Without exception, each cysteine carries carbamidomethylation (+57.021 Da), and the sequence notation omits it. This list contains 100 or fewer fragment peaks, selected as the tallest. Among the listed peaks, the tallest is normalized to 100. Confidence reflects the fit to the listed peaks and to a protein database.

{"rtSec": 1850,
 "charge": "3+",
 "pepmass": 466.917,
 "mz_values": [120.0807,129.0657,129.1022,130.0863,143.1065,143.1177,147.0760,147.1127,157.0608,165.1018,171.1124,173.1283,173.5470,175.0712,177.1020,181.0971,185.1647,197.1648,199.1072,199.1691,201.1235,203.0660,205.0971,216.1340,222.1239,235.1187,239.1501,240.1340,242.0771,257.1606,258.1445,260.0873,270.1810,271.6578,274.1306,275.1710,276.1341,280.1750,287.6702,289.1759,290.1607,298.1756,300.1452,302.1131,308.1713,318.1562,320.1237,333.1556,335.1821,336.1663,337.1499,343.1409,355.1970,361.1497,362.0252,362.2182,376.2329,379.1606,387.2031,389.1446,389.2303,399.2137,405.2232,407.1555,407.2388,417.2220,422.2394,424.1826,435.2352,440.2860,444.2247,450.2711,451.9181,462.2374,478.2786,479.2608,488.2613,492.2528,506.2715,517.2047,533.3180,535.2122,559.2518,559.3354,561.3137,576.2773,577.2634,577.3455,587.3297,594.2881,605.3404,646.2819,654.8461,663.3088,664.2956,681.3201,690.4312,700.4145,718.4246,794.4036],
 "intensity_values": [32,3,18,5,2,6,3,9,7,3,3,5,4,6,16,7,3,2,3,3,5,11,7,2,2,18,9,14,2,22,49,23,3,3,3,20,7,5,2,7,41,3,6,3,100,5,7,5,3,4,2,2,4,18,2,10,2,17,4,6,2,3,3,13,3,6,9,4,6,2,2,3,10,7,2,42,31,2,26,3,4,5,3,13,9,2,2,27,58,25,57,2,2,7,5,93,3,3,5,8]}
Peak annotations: Imm-F (120.0807); y1-H2O (129.1022); y1-NH3 (130.0863); a2 (143.1177); y1 (147.1127); b2 (171.1124); int. TV-CO (173.1283); int. SD-CO (175.0712); int. GF-CO (177.1020); int. PT-H2O (181.0971); int. PT (199.1072); int. TV (201.1235); int. SD (203.0660); int. GF (205.0971); int. HP (235.1187); y4^2 (240.1340); int. SDG-H2O (242.0771); y2-H2O (257.1606); y2-NH3 (258.1445); int. SDG (260.0873); y2 (275.1710); int. FQ (276.1341); a3 (280.1750); b3-H2O (290.1607); int. PTV (298.1756); b3 (308.1713); int. HPT-H2O (318.1562); int. DGF (320.1237); int. GFQ (333.1556); int. HPT (336.1663); b4 (405.2232); int. SDGF (407.1555); y3 (422.2394); int. HPTV (435.2352); y4-NH3 (462.2374); a5 (478.2786); y4 (479.2608); b5-H2O (488.2613); b5 (506.2715); y5-H2O (576.2773); y5-NH3 (577.2634); a6 (577.3455); b6-H2O (587.3297); y5 (594.2881); b6 (605.3404); y6-H2O (663.3088); y6-NH3 (664.2956); y6 (681.3201); a7 (690.4312); b7-H2O (700.4145); b7 (718.4246); y7 (794.4036)
Shortlist: {"GIHPTVISDGFQK": "99%"}
Modified residues: none | Calculated mass: 1397.7303 Da | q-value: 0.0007

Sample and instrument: Proteins were proteolysed with trypsin. The measurements were made on Orbitrap Fusion.